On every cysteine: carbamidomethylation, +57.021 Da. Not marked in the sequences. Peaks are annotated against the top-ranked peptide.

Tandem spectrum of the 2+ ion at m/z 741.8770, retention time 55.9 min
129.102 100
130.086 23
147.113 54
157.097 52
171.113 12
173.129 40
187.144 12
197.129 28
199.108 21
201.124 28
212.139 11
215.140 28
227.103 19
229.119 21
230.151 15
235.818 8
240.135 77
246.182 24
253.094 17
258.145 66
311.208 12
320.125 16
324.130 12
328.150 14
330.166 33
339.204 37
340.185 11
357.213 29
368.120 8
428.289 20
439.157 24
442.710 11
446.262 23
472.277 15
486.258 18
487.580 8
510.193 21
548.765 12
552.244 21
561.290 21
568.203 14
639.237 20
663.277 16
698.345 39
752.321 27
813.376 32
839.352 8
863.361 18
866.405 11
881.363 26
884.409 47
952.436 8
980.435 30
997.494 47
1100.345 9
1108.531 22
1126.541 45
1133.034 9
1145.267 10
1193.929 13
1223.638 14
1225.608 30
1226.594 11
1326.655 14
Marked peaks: [(129.10, "a1"), (130.09, "y1-NH3"), (147.11, "y1"), (157.10, "b1"), (173.13, "int TV-CO"), (201.12, "int TV"), (229.12, "int VE"), (230.15, "a2"), (240.14, "b2-H2O"), (246.18, "y2"), (253.09, "int DH"), (258.15, "b2"), (324.13, "int ADH"), (330.17, "int TVE"), (339.20, "b3-H2O"), (357.21, "b3"), (368.12, "int DHD"), (439.16, "int ADHD"), (442.71, "y8++"), (446.26, "y4"), (486.26, "b4"), (561.29, "y5"), (698.35, "y6"), (813.38, "y7"), (866.41, "y8-H2O"), (884.41, "y8"), (997.49, "y9"), (1108.53, "b10"), (1126.54, "y10"), (1225.61, "y11"), (1326.66, "y12")]
Hits: {"[+43.0058]-LTVELADHDAEVK": "confident, 99%"}
PTMs: carbamylation on the N-terminus; Chemical formula: C63H103N17O24; Share of listed intensity explained: 66%; Bonds covered: 12 of 12

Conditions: Sample origin: Homo sapiens. Sample conditions: clinical group: histologically normal; time: adult; material: heart; extract: basic reversed-phase peptide fractionation; method: basic reversed-phase fractionation, LTQ Orbitrap Elite; fraction: 24. Proteolysis: trypsin. Fragmentation mode: HCD.